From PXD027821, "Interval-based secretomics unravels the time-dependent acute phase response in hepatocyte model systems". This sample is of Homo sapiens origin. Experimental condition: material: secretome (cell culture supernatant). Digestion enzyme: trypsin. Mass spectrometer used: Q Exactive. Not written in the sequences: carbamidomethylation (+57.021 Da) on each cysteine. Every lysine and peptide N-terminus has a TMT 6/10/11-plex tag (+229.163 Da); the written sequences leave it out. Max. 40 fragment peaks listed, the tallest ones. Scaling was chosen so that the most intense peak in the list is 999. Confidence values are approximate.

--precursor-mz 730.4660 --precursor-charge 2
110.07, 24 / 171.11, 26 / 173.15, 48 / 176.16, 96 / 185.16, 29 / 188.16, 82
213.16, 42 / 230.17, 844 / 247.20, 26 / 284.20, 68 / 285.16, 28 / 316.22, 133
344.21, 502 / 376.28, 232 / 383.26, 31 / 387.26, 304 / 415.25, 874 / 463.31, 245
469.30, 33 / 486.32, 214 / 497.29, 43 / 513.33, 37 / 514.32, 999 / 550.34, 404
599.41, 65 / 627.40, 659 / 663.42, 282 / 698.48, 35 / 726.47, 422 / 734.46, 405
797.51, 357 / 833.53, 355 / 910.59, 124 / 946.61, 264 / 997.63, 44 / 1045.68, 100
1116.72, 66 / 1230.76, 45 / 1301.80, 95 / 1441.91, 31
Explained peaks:
| m/z | ion |
|---|---|
| 376.28 | y1 +K |
| 463.31 | y2 +S |
| 550.34 | y3 +S |
| 663.42 | y4 +L |
| 734.46 | y5 +A |
| 833.53 | y6 +V |
| 946.61 | y7 +I |
| 1045.68 | y8 +V |
| 1116.72 | y9 +A |
| 344.21 | b1 +N |
| 415.25 | b2 +A |
| 514.32 | b3 +V |
| 627.40 | b4 +I |
| 726.47 | b5 +V |
| 797.51 | b6 +A |
| 910.59 | b7 +L |
| 997.63 | b8 +S |
| 497.29 | b3-NH3 |
| 316.22 | a1 |
| 387.26 | a2 |
| 486.32 | a3 |
| 599.41 | a4 |
| 698.48 | a5 |
| 171.11 | int(AV) |
| 185.16 | int(VI-CO) |
| 213.16 | int(VI) |
| 284.20 | int(AVI) |
| 383.26 | int(AVIV) |
| 230.17 | cleaved tag |
Interpretation: NAVIVALSSK
Confidence in the match: 99%
Other candidates: nothing close
Mods: only the fixed ones | Elemental formula: C60[13C]8H120N14[15N]2O18 | Error: -0.1 ppm | Share of listed intensity explained: 94% | Backbone bonds with an ion: 9 of 9 | From protein: Ubiquitin-conjugating enzyme E2 K (UBE2K, P61086) | Protein positions: 177-186 | Species: Homo sapiens | Neutral mass: 1458.917 Da | Order not fixed by the main ion series: none